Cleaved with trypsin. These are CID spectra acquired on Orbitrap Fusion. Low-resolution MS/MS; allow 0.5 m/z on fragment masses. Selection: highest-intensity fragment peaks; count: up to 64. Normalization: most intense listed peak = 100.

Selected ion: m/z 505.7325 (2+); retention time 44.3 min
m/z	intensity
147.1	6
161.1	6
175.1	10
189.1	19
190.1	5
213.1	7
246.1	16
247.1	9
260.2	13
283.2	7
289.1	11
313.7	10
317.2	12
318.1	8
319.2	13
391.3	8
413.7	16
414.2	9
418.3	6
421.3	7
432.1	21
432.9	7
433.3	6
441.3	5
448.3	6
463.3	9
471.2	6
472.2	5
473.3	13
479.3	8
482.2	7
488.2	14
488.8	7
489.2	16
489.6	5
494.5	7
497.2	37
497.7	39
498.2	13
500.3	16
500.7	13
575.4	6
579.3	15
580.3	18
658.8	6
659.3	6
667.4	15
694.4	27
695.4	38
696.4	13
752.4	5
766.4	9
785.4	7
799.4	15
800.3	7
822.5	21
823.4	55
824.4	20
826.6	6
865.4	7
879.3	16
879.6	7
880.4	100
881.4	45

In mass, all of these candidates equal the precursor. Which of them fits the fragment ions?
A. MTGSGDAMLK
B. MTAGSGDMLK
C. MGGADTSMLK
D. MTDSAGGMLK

MGGADTSMLK, option C. Matches (b and y ions) = 6 for A, 5 for B, 11 for C and 6 for D.

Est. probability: 99%
Assignments: 147.1 = y1; 161.1 = a2; 189.1 = b2; 246.1 = b3; 260.2 = y2; 289.1 = a4; 317.2 = b4; 391.3 = y3; 414.2 = b5-H2O; 432.1 = b5; 497.2 = parent-H2O++; 579.3 = y5; 694.4 = y6; 822.5 = y8; 879.3 = y9